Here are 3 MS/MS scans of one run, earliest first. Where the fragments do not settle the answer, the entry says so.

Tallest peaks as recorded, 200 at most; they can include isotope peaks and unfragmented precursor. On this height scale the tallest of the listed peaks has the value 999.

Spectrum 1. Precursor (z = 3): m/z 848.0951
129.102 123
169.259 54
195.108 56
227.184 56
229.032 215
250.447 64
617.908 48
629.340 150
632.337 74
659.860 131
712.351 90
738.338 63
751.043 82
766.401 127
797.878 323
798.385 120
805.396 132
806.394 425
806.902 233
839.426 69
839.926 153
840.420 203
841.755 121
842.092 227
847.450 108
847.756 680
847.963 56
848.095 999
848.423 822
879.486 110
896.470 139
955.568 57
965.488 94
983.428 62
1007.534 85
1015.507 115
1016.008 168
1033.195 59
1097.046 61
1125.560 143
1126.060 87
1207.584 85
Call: KYGYTHLSTGDLLRSEVSSGSARG with an M+1 precursor (90%)
PTMs: none; Elemental formula: C108H173N33O38
Assigned peaks: 659.86 -> y13^2; 839.93 -> y17^2; 896.47 -> y18^2; 1015.51 -> y20^2; 1097.05 -> y21^2; 1125.56 -> y22^2; 841.76 -> prec-H2O^3; 842.09 -> prec-NH3^3; 840.42 -> y17^2 13C; 1016.01 -> y20^2 13C; 1126.06 -> y22^2 13C

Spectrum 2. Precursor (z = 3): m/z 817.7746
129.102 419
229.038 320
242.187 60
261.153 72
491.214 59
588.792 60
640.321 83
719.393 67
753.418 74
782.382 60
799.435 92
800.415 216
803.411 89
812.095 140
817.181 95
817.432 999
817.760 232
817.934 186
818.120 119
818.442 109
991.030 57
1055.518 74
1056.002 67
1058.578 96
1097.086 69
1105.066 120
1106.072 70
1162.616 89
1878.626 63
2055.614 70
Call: KLVEALC[Carbamidomethyl]AEHQINLIKVDDNK with an M+1 precursor (90%)
PTMs: carbamidomethylation on C7; Elemental formula: C106H180N30O34S
Assigned peaks: 261.15 -> y2; 491.21 -> y4; 1058.58 -> y9; 991.03 -> y17^2; 1055.52 -> y18^2; 1105.07 -> y19^2; 242.19 -> b2; 640.32 -> b11^2; 129.10 -> y1-H2O; 817.43 -> prec^3; 817.76 -> prec^3 13C

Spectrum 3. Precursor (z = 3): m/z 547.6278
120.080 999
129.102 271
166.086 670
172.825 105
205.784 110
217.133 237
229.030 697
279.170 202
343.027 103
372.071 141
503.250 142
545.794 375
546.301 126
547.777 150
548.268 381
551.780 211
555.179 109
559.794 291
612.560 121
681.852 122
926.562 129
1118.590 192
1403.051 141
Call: KVKDTFN[Deamidated]GNLPFLF (70%); or KVKDTFNGN[Deamidated]LPFLF (10%)
The site of the modification is ambiguous.
Assigned peaks for the leading candidate: 166.09 -> y1; 279.17 -> y2; 503.25 -> b9^2; 1118.59 -> b10; 559.79 -> b10^2; 681.85 -> b12^2; 120.08 -> imm(F)

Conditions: Species sampled: Homo sapiens. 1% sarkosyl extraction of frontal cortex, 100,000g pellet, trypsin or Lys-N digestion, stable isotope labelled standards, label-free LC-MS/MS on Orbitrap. Sample conditions: material: frontal cortex; clinical group: Alzheimer's disease. Proteolytic enzyme: Lys-N. Spectra were acquired by HCD fragmentation; the instrument was Orbitrap Eclipse.